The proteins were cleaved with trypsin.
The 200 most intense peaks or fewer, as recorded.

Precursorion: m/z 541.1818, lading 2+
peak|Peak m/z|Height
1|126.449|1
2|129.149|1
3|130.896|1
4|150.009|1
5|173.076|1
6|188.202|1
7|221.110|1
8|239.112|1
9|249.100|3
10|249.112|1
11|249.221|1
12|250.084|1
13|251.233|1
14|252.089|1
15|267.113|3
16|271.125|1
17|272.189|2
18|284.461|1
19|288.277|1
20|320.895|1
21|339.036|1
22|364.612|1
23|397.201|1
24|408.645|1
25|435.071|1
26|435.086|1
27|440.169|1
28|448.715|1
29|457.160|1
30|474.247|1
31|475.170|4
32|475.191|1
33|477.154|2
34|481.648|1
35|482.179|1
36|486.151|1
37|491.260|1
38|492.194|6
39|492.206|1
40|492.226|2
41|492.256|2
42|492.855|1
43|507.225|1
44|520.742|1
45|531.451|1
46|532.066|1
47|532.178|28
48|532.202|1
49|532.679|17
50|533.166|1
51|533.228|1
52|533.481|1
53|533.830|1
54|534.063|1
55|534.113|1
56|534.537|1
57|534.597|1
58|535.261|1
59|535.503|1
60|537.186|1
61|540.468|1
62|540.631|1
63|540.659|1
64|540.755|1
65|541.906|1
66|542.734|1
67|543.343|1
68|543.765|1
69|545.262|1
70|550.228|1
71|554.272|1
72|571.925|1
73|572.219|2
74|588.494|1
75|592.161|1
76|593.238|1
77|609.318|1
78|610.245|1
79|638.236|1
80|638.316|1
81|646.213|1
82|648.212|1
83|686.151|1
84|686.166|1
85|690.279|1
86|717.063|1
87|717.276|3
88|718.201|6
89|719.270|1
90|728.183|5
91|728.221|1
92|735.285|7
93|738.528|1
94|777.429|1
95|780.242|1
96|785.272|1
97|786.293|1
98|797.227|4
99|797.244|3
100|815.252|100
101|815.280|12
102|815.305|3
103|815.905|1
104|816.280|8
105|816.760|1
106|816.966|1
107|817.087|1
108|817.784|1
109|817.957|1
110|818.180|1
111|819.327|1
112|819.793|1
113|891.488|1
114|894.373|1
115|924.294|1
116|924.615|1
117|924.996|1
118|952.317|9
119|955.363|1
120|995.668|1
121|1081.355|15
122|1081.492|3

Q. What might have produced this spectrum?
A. EHPY(ph)GRY(ph) (0.99)

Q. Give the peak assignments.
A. 475.170: y(3); 718.201: y(4); 815.252: y(5); 952.317: y(6); 267.113: b(2); 457.160: y(3)-H2O; 249.100: b(2)-H2O; 646.213: b(5)-H2O; 239.112: a(2); 492.194: precursor-H3PO4++; 532.178: precursor-H2O++; 1081.355: precursor; 532.679: precursor-H2O++ isotope

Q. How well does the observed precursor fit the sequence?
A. The theoretical m/z is 541.1806, which gives an error of +2.1 ppm.

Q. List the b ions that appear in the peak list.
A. b2.

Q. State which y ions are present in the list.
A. y3, y4, y5 and y6.